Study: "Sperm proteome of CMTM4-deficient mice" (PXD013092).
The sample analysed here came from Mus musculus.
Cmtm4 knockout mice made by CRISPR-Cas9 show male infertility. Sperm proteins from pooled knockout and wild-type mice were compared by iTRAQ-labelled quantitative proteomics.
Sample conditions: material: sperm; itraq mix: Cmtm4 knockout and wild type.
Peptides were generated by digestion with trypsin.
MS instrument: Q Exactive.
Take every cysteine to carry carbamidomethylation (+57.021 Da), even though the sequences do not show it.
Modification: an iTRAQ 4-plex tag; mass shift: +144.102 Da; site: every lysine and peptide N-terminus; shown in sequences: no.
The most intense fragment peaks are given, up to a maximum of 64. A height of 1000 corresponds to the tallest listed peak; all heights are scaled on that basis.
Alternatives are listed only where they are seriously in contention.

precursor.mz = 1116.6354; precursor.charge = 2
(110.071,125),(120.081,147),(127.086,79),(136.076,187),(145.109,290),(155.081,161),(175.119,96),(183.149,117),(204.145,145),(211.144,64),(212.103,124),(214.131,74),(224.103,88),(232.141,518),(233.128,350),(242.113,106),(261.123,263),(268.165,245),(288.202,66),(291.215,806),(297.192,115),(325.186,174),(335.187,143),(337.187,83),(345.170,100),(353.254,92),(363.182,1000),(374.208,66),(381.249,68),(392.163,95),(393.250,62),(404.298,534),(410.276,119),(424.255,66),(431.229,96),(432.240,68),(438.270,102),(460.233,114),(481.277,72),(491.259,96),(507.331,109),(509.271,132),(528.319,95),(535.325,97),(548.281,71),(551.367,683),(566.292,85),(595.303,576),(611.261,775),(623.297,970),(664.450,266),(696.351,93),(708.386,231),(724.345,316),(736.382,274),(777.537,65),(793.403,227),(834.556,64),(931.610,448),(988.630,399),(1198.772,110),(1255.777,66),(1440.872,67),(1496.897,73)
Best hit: SMPYLGPSGPLGPGLIFLK, 99%
Elemental formula: C101[13C]6H170N22[15N]2O25S
Calculated monoisotopic mass: 2231.2632 Da
Intensity explained: 80%
Cleavages seen: 15 of 18
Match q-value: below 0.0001
Protein: Y-linked serine-like protease (Prssly, A0A060GQ68)
Residues: 327-345
Taxon: Mus musculus
Observed mass: 2231.256 Da
Fragment matches: 120.08 is imm F, 127.09 is int. GP-CO, 136.08 is imm Y, 145.11 is tag ion, 155.08 is int. GP, 183.15 is int. PL-CO, 204.15 is a1, 211.14 is int. PL, 212.10 is int. GPG, 224.10 is int. GPS-H2O, 232.14 is b1, 233.13 is int. PY-CO, 242.11 is int. GPS, 261.12 is int. PY, 268.17 is int. LGP, 291.22 is y1, 325.19 is int. GPLG, 335.19 is a2, 345.17 is b2-H2O, 363.18 is b2, 374.21 is int. PYL, 381.25 is int. PGLI, 392.16 is int. MPY, 404.30 is y2, 431.23 is int. PYLG, 432.24 is a3, 460.23 is b3, 509.27 is int. PSGPLG, 528.32 is int. PGLIF, 535.33 is int. PLGPGL, 551.37 is y3, 595.30 is a4, 623.30 is b4, 664.45 is y4, 708.39 is a5, 736.38 is b5, 777.54 is y5, 793.40 is b6, 834.56 is y6, 931.61 is y7, 988.63 is y8, 1198.77 is y10, 1496.90 is y14